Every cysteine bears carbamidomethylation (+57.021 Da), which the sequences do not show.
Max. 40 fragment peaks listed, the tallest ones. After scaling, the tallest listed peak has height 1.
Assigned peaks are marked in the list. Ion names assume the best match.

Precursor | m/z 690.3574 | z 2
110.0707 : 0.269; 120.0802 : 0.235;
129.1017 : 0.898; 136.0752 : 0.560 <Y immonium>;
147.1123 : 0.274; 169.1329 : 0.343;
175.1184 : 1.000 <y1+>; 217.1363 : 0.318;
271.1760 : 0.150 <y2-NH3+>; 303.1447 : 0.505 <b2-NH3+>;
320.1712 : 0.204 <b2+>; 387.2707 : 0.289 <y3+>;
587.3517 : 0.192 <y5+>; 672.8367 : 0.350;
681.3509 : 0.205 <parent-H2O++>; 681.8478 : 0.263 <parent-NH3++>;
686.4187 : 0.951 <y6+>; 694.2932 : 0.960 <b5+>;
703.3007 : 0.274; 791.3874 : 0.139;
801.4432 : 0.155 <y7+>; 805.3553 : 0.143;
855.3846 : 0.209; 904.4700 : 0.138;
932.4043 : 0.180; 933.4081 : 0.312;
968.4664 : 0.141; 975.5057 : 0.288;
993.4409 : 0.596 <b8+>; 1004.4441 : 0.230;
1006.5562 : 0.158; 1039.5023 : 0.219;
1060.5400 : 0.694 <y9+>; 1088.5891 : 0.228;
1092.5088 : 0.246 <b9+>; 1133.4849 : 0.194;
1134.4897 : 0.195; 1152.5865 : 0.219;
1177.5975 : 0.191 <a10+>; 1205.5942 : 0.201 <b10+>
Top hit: YRGW(ox)DVAEVLR (prob. 75%)
Measured neutral mass: 1378.700 Da

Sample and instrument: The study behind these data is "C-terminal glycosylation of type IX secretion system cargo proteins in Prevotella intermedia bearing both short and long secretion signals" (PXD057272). Organism(s): Prevotella intermedia ATCC 25611 = DSM 20706. Sample details: strain: ATCC 25611; medium: brain-heart infusion and tryptic soy broth with hemin, vitamin K and cysteine; time: 24 h growth. Proteolysis: trypsin. Acquisition instrument: Orbitrap Fusion Lumos.